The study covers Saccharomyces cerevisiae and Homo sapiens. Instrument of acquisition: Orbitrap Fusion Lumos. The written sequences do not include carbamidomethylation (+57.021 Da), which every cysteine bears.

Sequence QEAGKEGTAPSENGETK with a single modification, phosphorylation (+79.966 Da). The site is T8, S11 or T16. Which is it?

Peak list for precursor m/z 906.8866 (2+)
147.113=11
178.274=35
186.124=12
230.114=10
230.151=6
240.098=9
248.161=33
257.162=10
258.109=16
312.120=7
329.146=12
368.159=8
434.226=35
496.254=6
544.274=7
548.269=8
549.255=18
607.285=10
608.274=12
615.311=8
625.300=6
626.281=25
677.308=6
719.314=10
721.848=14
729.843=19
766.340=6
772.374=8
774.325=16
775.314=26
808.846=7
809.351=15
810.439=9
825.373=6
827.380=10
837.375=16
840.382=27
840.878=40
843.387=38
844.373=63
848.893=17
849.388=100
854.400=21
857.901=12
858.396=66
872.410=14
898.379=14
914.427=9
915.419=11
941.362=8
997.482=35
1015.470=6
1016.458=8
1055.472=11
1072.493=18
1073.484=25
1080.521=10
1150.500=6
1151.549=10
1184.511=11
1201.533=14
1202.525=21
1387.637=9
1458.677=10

Result: site S11, QEAGKEGTAPS(ph)ENGETK. The assignment to S11 agrees with b9 at 872.410 and y8 at 941.362, while the assignment to T8 does not. y2 at 248.161, y4 at 434.226 and y5 at 548.269: consistent with S11, not with T16.

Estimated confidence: very strong, 99%
Fragment assignments: {"147.113": "y1", "248.161": "y2", "434.226": "y4", "548.269": "y5", "677.308": "y6", "941.362": "y8", "258.109": "b2", "329.146": "b3", "872.410": "b9", "230.151": "y2-H2O", "843.387": "y8-H3PO4", "914.427": "y9-H3PO4", "1015.470": "y10-H3PO4", "1072.493": "y11-H3PO4", "1201.533": "y12-H3PO4", "240.098": "b2-H2O", "312.120": "b3-NH3", "368.159": "b4-H2O", "496.254": "b5-H2O", "625.300": "b6-H2O", "626.281": "b6-NH3", "854.400": "b9-H2O", "230.114": "a2", "857.901": "prec-H3PO4(2+)", "898.379": "prec-NH3(2+)", "257.162": "int(AGK)", "915.419": "y9-H3PO4+i", "1016.458": "y10-H3PO4+i"}